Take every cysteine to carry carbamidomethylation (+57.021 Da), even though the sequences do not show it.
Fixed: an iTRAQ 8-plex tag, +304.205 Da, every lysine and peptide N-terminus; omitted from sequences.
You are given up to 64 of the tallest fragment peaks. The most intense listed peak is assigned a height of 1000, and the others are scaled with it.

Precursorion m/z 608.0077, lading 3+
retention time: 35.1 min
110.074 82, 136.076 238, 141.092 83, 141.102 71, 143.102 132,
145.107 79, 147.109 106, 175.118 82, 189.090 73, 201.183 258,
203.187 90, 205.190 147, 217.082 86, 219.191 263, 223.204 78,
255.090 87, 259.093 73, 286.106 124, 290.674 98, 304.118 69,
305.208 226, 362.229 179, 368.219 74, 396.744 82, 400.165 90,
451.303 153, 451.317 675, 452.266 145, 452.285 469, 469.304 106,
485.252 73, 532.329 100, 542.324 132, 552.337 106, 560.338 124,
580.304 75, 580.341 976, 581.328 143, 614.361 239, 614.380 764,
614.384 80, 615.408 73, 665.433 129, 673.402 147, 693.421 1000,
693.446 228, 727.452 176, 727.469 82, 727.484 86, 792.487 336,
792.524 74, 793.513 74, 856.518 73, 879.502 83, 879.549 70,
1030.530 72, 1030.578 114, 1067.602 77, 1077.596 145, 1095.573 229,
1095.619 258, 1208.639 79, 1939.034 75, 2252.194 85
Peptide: FQLVSSEIYK (99%)
Mass error: -26.6 ppm | Protein: glutathione transferase (Ahy_B06g082149, A0A444YMV2) | Residues: 183-192 | Species: Arachis hypogaea | Neutral mass: 1821.001 Da | Residues the ladder does not order: none
Identified fragments: 451.32 (y(1)) | 614.38 (y(2)) | 727.47 (y(3)) | 856.52 (y(4)) | 1030.58 (y(6)) | 452.29 (b(1)) | 580.34 (b(2)) | 693.42 (b(3)) | 792.49 (b(4)) | 1095.62 (b(7)) | 1077.60 (b(7)-H2O) | 552.34 (a(2)) | 665.43 (a(3)) | 1067.60 (a(7)) | 217.08 (internal-SE) | 136.08 (imm Y)

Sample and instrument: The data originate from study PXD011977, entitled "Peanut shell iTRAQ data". The sample under study is from Arachis hypogaea. iTRAQ-labelled peptides pooled, fractionated by high-pH (pH 9.8) reversed-phase HPLC on a Prominence system, fractions analysed on a TripleTOF 5600. The sample: run type: fraction series; material: shell; extract: high-pH reversed-phase peptide fraction; itraq channels: mixed treatment conditions. Cleavage enzyme: trypsin. Run on TripleTOF 5600.